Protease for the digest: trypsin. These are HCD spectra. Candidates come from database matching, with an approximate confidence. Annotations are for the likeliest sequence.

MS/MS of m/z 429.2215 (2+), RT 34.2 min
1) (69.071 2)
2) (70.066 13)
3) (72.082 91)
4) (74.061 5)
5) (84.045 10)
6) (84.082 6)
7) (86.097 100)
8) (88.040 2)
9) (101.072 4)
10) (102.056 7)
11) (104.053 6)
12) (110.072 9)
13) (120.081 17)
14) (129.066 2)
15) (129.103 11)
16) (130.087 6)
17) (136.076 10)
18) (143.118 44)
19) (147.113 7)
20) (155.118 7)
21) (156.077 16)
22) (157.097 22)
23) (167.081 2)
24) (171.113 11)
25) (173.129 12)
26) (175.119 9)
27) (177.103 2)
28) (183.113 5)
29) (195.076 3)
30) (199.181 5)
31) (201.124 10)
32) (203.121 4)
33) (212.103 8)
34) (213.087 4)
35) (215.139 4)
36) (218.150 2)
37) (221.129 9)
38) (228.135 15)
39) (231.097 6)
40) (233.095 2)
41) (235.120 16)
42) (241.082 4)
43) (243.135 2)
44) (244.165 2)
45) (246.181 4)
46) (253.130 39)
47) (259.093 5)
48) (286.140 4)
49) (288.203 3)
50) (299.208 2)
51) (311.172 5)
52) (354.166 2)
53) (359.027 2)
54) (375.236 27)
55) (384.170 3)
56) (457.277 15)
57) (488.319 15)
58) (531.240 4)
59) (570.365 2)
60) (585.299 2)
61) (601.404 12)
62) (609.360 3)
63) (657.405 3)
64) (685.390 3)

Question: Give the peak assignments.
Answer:
y1 +H: 156.077
y2 +P: 253.130
y3 +M: 384.170
y4 +F: 531.240
b2 +VG: 157.097
b3 +A: 228.135
y2-H2O: 235.120
a2: 129.103
immonium P: 70.066
immonium V: 72.082
immonium M: 104.053
immonium H: 110.072
immonium F: 120.081

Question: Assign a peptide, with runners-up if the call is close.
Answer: VGAVFMPH
Match probability: 0.99

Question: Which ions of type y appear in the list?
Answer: y1, y2, y3 and y4.

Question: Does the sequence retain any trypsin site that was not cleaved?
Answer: The peptide contains none.

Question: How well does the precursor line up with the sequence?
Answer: Error in ppm: +2.2 (calculated m/z 429.2205).